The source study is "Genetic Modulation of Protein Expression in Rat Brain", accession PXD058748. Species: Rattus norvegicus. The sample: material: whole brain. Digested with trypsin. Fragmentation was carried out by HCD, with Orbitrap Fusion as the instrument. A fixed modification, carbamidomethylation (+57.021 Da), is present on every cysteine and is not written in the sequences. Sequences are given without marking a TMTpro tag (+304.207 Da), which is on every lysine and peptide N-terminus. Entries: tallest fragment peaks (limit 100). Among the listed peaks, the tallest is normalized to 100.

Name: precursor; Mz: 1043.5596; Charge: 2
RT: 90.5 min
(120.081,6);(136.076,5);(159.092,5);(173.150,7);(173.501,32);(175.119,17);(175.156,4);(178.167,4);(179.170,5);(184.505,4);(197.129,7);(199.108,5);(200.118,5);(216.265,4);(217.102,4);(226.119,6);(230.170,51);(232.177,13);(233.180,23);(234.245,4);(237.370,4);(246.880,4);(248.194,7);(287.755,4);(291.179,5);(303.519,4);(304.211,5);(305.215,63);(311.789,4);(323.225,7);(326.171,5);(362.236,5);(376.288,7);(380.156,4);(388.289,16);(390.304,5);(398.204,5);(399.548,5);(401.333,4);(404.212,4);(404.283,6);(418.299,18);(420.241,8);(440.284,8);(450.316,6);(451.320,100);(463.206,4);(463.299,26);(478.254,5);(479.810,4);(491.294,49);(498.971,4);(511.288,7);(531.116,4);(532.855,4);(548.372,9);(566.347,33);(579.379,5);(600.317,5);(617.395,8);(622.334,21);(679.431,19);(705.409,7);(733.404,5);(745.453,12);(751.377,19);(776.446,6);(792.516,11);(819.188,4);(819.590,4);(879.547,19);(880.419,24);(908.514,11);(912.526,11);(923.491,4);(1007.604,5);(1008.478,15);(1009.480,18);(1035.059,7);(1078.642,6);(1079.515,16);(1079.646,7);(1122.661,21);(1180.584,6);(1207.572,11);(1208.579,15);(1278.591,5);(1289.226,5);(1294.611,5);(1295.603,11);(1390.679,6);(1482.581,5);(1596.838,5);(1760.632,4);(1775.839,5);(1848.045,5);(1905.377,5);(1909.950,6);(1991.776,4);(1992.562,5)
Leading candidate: WMEEQAQSLIDK
Probability correct: 0.99
Other contenders: none close
Molecular formula: C80[13C]14H150N18[15N]4O28S; Theoretical neutral mass: 2085.1062 Da; Error: -0.7 ppm; Matched intensity: 46%; Bond coverage: 11 of 11; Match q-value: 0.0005; Protein match: U1 small nuclear ribonucleoprotein C (Snrpc, D3ZCL3); Precursor neutral mass: 2085.105 Da; Residues the ladder does not order: none
Peak identities: 159.092 -> imm W; 305.215 -> whole tag; 451.320 -> y1; 463.299 -> a1; 491.294 -> b1; 566.347 -> y2; 622.334 -> b2; 679.431 -> y3; 751.377 -> b3; 792.516 -> y4; 879.547 -> y5; 880.419 -> b4; 1007.604 -> y6; 1008.478 -> b5; 1009.480 -> b5 isotope; 1078.642 -> y7; 1079.515 -> b6; 1079.646 -> y7 isotope; 1207.572 -> b7; 1208.579 -> b7 isotope; 1294.611 -> b8